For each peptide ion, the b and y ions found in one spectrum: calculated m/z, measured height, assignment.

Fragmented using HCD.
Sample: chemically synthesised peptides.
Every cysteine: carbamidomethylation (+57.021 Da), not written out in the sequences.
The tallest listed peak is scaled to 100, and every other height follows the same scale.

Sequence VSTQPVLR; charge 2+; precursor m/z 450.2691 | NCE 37
175.119 / 20.4 = y1+
187.108 / 9.9 = b2+
242.666 / 4.4 = y4++
288.203 / 6.8 = y2+
387.271 / 5.9 = y3+
484.324 / 100.0 = y4+
612.383 / 11.8 = y5+
713.430 / 24.6 = y6+
800.462 / 36.9 = y7+

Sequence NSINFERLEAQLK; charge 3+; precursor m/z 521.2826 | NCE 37
147.113 / 77.1 = y1+
202.082 / 41.3 = b2+
260.197 / 52.8 = y2+
315.166 / 12.2 = b3+
388.255 / 6.2 = y3+
429.264 / 14.0 = y7++
431.214 / 1.5 = b7++
459.293 / 23.4 = y4+
493.785 / 16.9 = y8++
567.319 / 38.4 = y9++
576.278 / 1.2 = b5+
588.335 / 7.5 = y5+
624.341 / 100.0 = y10++
680.883 / 28.6 = y11++
701.419 / 6.9 = y6+
724.399 / 15.8 = y12++
857.520 / 4.3 = y7+
861.421 / 7.4 = b7+
974.505 / 3.8 = b8+
986.563 / 5.4 = y8+
1103.548 / 3.9 = b9+
1133.631 / 5.3 = y9+
1247.674 / 6.6 = y10+

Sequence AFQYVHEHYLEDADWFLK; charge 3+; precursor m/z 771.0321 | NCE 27
147.113 / 45.1 = y1+
219.113 / 44.5 = b2+
260.197 / 12.7 = y2+
347.171 / 28.7 = b3+
506.735 / 40.2 = b8++
588.267 / 45.9 = b9++
593.345 / 33.3 = y4+
644.809 / 17.4 = b10++
766.844 / 14.2 = b12++
779.409 / 36.0 = y6+
783.367 / 18.6 = y12++
851.897 / 38.1 = y13++
859.876 / 38.2 = b14++
894.436 / 37.5 = y7+
901.431 / 51.9 = y14++
952.916 / 18.8 = b15++
982.963 / 100.0 = y15++
1012.464 / 23.7 = b8+
1023.478 / 51.2 = y8+
1026.450 / 15.2 = b16++
1046.992 / 70.0 = y16++
1136.562 / 45.1 = y9+

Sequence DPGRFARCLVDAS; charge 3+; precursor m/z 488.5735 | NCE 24
106.050 / 48.0 = y1+
177.087 / 11.0 = y2+
213.087 / 0.9 = b2+
287.143 / 2.8 = b5++
292.114 / 2.8 = y3+
480.727 / 1.5 = b8++
537.269 / 11.6 = b9++
586.803 / 69.6 = b10++
644.315 / 100.0 = b6+
644.317 / 100.0 = b11++
679.835 / 96.3 = b12++

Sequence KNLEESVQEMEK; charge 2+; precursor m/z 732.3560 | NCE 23
147.113 / 27.4 = y1+
243.145 / 18.7 = b2+
276.155 / 22.6 = y2+
356.229 / 16.9 = b3+
407.196 / 29.7 = y3+
485.272 / 17.1 = b4+
529.262 / 11.0 = b9++
536.238 / 19.0 = y4+
614.314 / 24.0 = b5+
659.303 / 5.3 = b11++
664.297 / 25.2 = y5+
668.308 / 14.8 = y11++
701.346 / 11.8 = b6+
763.365 / 12.5 = y6+
800.415 / 15.5 = b7+
850.398 / 46.6 = y7+
928.473 / 13.7 = b8+
979.440 / 50.1 = y8+
1057.516 / 26.4 = b9+
1108.483 / 56.3 = y9+
1188.557 / 20.6 = b10+
1221.567 / 58.9 = y10+
1317.599 / 32.7 = b11+
1335.610 / 100.0 = y11+

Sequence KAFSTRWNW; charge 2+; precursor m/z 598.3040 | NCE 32
200.139 / 12.3 = b2+
205.097 / 6.5 = y1+
319.140 / 3.4 = y2+
346.198 / 0.6 = b6++
347.208 / 4.1 = b3+
434.240 / 1.2 = b4+
439.238 / 0.6 = b7++
496.259 / 9.3 = b8++
498.738 / 0.4 = y7++
535.287 / 1.1 = b5+
661.320 / 5.6 = y4+
691.389 / 3.8 = b6+
762.368 / 12.6 = y5+
849.400 / 45.6 = y6+
877.468 / 2.3 = b7+
991.511 / 6.2 = b8+
996.469 / 100.0 = y7+
1067.506 / 100.0 = y8+

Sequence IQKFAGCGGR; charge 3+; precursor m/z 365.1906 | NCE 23
175.119 / 2.9 = y1+
225.100 / 4.7 = y4++
242.150 / 10.5 = b2+
289.162 / 18.4 = y3+
426.711 / 100.0 = y8++
449.193 / 4.9 = y4+
490.740 / 64.8 = y9++
506.214 / 30.7 = y5+
577.251 / 23.7 = y6+
724.320 / 43.5 = y7+

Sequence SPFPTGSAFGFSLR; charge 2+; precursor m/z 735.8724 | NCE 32
175.119 / 18.0 = y1+
185.092 / 39.0 = b2+
332.160 / 16.5 = b3+
522.303 / 5.7 = y4+
570.296 / 57.8 = y11++
579.325 / 12.3 = y5+
643.830 / 13.6 = y12++
726.393 / 17.7 = y6+
797.430 / 9.6 = y7+
884.462 / 16.6 = y8+
941.484 / 23.3 = y9+
1042.532 / 35.6 = y10+
1139.584 / 100.0 = y11+
1286.653 / 15.2 = y12+

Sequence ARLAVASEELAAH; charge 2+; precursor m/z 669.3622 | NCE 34
156.077 / 100.0 = y1+
227.114 / 32.6 = y2+
228.146 / 2.6 = b2+
291.690 / 0.2 = b6++
298.151 / 10.4 = y3+
335.206 / 0.3 = b7++
341.230 / 0.7 = b3+
399.727 / 1.5 = b8++
411.235 / 3.2 = y4+
412.267 / 1.0 = b4+
464.248 / 5.2 = b9++
511.335 / 2.6 = b5+
520.790 / 1.8 = b10++
540.278 / 0.9 = y5+
556.309 / 0.8 = b11++
582.372 / 3.4 = b6+
591.828 / 0.2 = b12++
756.352 / 0.7 = y7+
798.447 / 6.4 = b8+
827.389 / 1.0 = y8+
926.458 / 0.6 = y9+
927.489 / 20.2 = b9+
997.495 / 0.4 = y10+
1040.573 / 6.5 = b10+
1111.611 / 13.0 = b11+
1182.648 / 17.3 = b12+

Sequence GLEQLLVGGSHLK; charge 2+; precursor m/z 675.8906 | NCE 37
147.113 / 13.0 = y1+
171.113 / 54.5 = b2+
260.197 / 10.6 = y2+
300.155 / 25.9 = b3+
397.256 / 26.5 = y3+
428.214 / 12.7 = b4+
484.288 / 11.6 = y4+
541.298 / 29.0 = b5+
541.309 / 29.0 = y5+
598.331 / 100.0 = y6+
647.380 / 1.7 = y12++
654.382 / 4.4 = b6+
697.399 / 88.6 = y7+
810.472 / 78.7 = b8+
810.483 / 78.7 = y8+
923.567 / 38.8 = y9+
1051.626 / 5.7 = y10+
1091.584 / 2.4 = b11+
1180.668 / 5.3 = y11+

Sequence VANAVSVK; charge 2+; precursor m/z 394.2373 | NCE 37
147.113 / 74.6 = y1+
171.113 / 50.6 = b2+
246.181 / 39.5 = y2+
285.156 / 44.5 = b3+
333.213 / 100.0 = y3+
356.193 / 7.4 = b4+
432.282 / 21.2 = y4+
503.319 / 13.9 = y5+
542.293 / 1.4 = b6+
617.362 / 15.0 = y6+
688.399 / 14.3 = y7+

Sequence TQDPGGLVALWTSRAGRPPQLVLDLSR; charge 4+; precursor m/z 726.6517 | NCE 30
175.119 / 2.2 = y1+
230.114 / 21.1 = b2+
345.140 / 18.4 = b3+
375.235 / 6.0 = y3+
569.335 / 0.5 = y10++
589.339 / 0.7 = y16+++
651.366 / 2.1 = y17+++
712.739 / 4.6 = y19+++
745.762 / 6.7 = y20+++
783.457 / 2.1 = y21+++
802.464 / 4.4 = y22+++
821.471 / 9.0 = y23+++
853.822 / 100.0 = y24+++
892.164 / 48.0 = y25+++
1137.663 / 0.7 = y10+
1151.127 / 1.8 = b22++

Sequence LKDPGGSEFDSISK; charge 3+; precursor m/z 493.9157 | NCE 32
147.113 / 20.5 = y1+
234.145 / 66.2 = y2+
242.186 / 15.0 = b2+
284.658 / 3.8 = b6++
328.174 / 5.7 = b7++
347.229 / 15.4 = y3+
348.682 / 11.8 = y6++
357.213 / 18.1 = b3+
392.695 / 5.8 = b8++
434.261 / 43.1 = y4+
511.287 / 5.2 = b5+
549.288 / 79.4 = y5+
562.267 / 12.7 = y11++
568.309 / 17.6 = b6+
619.780 / 2.7 = y12++
655.341 / 20.1 = b7+
683.828 / 10.2 = y13++
696.356 / 100.0 = y6+
784.384 / 23.1 = b8+
825.399 / 21.0 = y7+
912.431 / 6.0 = y8+
969.452 / 4.9 = y9+
1026.474 / 5.8 = y10+
1123.527 / 5.5 = y11+

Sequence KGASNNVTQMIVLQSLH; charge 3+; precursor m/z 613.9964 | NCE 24
156.077 / 94.5 = y1+
269.161 / 29.6 = y2+
286.643 / 5.3 = b6++
336.177 / 8.3 = b7++
348.706 / 9.6 = y6++
356.193 / 18.2 = y3+
386.701 / 13.9 = b8++
405.248 / 8.6 = y7++
450.730 / 22.1 = b9++
470.768 / 8.5 = y8++
484.251 / 27.4 = y4+
516.251 / 52.5 = b10++
572.279 / 17.3 = b6+
572.793 / 43.8 = b11++
585.321 / 8.2 = y10++
597.336 / 66.0 = y5+
622.327 / 21.3 = b12++
671.347 / 19.9 = b7+
678.869 / 4.7 = b13++
696.404 / 100.0 = y6+
772.395 / 9.4 = b8+
809.488 / 35.5 = y7+
900.453 / 42.0 = b9+
940.528 / 15.2 = y8+
1031.494 / 37.7 = b10+
1144.578 / 8.8 = b11+
1169.635 / 3.4 = y10+